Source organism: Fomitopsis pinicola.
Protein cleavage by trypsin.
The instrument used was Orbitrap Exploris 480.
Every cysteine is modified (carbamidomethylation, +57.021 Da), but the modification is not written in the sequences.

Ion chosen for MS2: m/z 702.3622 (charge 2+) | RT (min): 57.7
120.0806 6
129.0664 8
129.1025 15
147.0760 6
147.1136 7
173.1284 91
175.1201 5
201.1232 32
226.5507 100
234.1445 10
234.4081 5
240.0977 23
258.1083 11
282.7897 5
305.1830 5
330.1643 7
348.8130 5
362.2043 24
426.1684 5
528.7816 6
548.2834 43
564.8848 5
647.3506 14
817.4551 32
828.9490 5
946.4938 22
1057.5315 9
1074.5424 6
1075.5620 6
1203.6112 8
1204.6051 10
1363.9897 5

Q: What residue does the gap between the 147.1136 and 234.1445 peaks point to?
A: It works out to 87.0309, which fits serine (S) (residue mass 87.0320).

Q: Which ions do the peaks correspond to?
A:
ion	m/z
a2	173.1284
y5	548.2834
b2	201.1232
y8	817.4551
y4	362.2043
EQ-H2O internal	240.0977
y9	946.4938
y1-H2O	129.1025
y6	647.3506
EQ internal	258.1083
y11+i	1204.6051
y2	234.1445
y10-NH3	1057.5315
y11	1203.6112
GA internal	129.0664
b3	330.1643
y1	147.1136
y10-H2O^2	528.7816
y10	1074.5424
y3	305.1830

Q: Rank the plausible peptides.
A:
  SIEQEGLVWGASK [0.99]